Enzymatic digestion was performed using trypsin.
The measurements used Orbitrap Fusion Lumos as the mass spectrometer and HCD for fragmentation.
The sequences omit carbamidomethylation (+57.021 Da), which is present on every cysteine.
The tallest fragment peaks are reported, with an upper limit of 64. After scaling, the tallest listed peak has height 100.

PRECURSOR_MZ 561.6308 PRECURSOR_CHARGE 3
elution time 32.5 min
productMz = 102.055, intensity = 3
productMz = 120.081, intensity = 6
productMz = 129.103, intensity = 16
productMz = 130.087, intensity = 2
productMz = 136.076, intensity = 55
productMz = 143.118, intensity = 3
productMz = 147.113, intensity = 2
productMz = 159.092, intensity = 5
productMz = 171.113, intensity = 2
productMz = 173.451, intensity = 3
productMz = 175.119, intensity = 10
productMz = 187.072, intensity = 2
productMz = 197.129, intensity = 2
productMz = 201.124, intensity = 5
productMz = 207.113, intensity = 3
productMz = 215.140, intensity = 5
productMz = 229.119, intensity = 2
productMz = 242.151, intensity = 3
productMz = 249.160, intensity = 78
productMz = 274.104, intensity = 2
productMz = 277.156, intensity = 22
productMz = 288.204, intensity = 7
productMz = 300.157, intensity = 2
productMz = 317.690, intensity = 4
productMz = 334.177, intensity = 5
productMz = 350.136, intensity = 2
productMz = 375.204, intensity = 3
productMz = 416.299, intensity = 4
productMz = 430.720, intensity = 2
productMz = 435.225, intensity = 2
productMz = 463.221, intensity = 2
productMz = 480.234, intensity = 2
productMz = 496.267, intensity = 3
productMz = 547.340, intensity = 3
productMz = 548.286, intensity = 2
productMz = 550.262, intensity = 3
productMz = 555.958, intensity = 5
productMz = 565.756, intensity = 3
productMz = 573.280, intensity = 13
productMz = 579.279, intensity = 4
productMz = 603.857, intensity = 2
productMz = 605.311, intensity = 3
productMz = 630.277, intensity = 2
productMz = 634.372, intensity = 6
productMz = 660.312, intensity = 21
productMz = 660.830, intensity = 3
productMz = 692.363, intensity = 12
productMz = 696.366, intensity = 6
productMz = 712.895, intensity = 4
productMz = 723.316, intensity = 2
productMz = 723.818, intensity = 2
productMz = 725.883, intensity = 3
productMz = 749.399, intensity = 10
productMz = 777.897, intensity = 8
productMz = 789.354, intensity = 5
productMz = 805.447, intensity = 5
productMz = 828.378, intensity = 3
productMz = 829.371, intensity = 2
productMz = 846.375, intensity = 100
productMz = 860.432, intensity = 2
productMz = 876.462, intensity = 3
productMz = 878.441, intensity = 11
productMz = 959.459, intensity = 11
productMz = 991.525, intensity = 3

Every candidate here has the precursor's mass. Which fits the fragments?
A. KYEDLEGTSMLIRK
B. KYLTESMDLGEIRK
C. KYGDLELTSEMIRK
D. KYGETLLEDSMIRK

KYGETLLEDSMIRK, listed as D.

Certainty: 0.99
Labelled peaks:
imm Y	136.076
y1-H2O+	129.103
b6+	692.363
y7+	878.441
y6+	749.399
y13++	777.897
y12++	696.366
y5+	634.372
precursor-NH3+++	555.958
b7+	805.447
y5++	317.690
b5+	579.279
y3+	416.299
y8+	991.525
imm E	102.055
y4+	547.340
y8++	496.267
y6++	375.204
y7-H2O+	860.432
y1+	147.113
y1-NH3+	130.087
internal YGE	350.136
y7-H2O++	430.720